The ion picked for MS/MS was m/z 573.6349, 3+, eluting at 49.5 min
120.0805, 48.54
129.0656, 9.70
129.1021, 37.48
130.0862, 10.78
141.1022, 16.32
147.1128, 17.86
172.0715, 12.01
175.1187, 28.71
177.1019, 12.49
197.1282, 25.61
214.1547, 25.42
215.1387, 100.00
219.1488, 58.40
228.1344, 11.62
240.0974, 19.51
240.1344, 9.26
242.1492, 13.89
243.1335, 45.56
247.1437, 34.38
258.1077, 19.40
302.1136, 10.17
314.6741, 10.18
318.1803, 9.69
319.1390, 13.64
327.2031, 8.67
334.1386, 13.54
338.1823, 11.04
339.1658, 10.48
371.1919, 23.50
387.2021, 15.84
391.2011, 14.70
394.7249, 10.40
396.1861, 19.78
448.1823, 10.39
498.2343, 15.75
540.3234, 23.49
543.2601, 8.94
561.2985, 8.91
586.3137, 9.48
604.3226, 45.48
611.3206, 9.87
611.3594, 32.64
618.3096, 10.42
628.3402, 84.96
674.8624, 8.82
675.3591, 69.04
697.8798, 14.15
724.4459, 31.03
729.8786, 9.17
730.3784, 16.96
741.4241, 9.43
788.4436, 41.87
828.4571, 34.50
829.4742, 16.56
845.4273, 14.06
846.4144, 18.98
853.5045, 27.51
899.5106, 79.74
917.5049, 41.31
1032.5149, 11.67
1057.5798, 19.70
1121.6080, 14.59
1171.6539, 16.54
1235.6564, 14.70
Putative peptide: LEQLNGFELAGRPM[Oxidation]K
Estimated confidence: 0.99
Mods: oxidation on M14
Chemical formula: C75H123N21O23S
Calculated monoisotopic mass: 1717.8821 Da
Error: +0.4 ppm
Share of listed intensity explained: 45%
Protein match: RNA-binding protein 39 (RBM39, Q14498)
Neutral mass: 1717.883 Da
Ions assigned: 120.0805 imm F, 129.1021 y1-H2O, 130.0862 y1-NH3, 147.1128 y1, 215.1387 a2, 242.1492 int(LAG), 243.1335 b2, 319.1390 int(NGF), 327.2031 y3-CH4SO, 334.1386 int(GFE), 338.1823 y6 2+, 371.1919 b3, 391.2011 y3, 394.7249 y7 2+, 448.1823 int(NGFE), 540.3234 y5-CH4SO, 586.3137 y11-CH4SO 2+, 604.3226 y5, 611.3594 y6-CH4SO, 618.3096 y11 2+, 675.3591 y6, 724.4459 y7-CH4SO, 729.8786 y13-H2O 2+, 788.4436 y7, 1057.5798 y10-CH4SO

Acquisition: Taxonomy: Homo sapiens. Experimental condition: clinical group: histologically normal; time: fetal; material: gut; extract: basic reversed-phase peptide fractionation; method: basic reversed-phase fractionation, LTQ Orbitrap Elite; fraction: 19. Peptides were fragmented with HCD.